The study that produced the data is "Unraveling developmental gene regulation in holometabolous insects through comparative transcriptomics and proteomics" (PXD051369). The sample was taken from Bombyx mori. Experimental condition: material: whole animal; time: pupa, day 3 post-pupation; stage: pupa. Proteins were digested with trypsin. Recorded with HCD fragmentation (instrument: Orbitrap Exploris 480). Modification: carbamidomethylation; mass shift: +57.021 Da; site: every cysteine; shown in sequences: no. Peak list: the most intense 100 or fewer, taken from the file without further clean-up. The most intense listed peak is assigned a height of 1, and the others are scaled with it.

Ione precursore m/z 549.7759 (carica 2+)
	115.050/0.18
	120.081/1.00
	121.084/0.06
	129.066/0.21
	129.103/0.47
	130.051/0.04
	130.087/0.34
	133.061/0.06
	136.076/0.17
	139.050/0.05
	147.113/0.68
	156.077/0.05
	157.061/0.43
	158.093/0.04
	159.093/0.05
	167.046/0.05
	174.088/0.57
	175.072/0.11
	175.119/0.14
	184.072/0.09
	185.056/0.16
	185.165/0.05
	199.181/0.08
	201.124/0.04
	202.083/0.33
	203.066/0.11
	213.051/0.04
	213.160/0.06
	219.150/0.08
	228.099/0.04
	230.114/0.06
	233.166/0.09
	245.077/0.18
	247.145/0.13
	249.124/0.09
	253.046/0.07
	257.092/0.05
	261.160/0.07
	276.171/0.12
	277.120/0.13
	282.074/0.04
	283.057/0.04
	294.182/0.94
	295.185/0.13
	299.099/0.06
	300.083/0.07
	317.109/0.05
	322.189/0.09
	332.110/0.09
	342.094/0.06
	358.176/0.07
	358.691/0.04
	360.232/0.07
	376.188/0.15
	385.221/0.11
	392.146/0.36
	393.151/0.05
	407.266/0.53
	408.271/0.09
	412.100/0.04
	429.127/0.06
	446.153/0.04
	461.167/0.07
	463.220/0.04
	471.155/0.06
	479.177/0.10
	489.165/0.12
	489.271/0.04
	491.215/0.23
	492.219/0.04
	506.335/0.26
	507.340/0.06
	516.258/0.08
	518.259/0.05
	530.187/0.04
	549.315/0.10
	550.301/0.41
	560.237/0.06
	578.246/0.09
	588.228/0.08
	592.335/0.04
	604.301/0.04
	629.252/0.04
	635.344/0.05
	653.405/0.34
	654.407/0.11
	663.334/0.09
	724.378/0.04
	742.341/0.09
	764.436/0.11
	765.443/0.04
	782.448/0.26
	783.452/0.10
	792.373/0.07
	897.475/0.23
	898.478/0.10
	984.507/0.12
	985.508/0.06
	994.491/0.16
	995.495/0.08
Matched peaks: [(147.113, "y1"), (294.182, "y2"), (407.266, "y3"), (506.335, "y4"), (653.405, "y5"), (782.448, "y6"), (897.475, "y7"), (984.507, "y8"), (202.083, "b2"), (317.109, "b3"), (446.153, "b4"), (129.103, "y1-H2O"), (130.087, "y1-NH3"), (276.171, "y2-H2O"), (764.436, "y6-H2O"), (184.072, "b2-H2O"), (185.056, "b2-NH3"), (299.099, "b3-H2O"), (300.083, "b3-NH3"), (429.127, "b4-NH3"), (174.088, "a2"), (175.072, "int(SN[+0.9840]-CO)"), (185.165, "int(VI-CO)"), (203.066, "int(SN[+0.9840])"), (213.160, "int(VI)"), (219.150, "int(FV-CO)"), (233.166, "int(IF-CO)"), (245.077, "int(N[+0.9840]E)"), (247.145, "int(FV)"), (249.124, "int(EF-CO)"), (261.160, "int(IF)"), (277.120, "int(EF)"), (332.110, "int(SN[+0.9840]E)"), (358.176, "int(EFV-H2O)"), (360.232, "int(FVI)"), (376.188, "int(EFV)"), (392.146, "int(N[+0.9840]EF)"), (479.177, "int(SN[+0.9840]EF)"), (489.271, "int(EFVI)"), (491.215, "int(N[+0.9840]EFV)"), (120.081, "immonium F"), (121.084, "immonium F iso1"), (295.185, "y2 iso1"), (393.151, "int(N[+0.9840]EF) iso1"), (408.271, "y3 iso1"), (492.219, "int(N[+0.9840]EFV) iso1"), (507.340, "y4 iso1"), (654.407, "y5 iso1"), (765.443, "y6-H2O iso1"), (783.452, "y6 iso1"), (898.478, "y7 iso1"), (985.508, "y8 iso1")]
Best hit: NSN[+0.9840]EFVIFK
Reliability: 99%
Alternatives: none found
Molecular formula: C51H75N11O16
Mass error: -1.9 ppm
Cleavages seen: 8 of 8
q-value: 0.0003
Precursor neutral mass: 1097.537 Da
Order taken from the database: none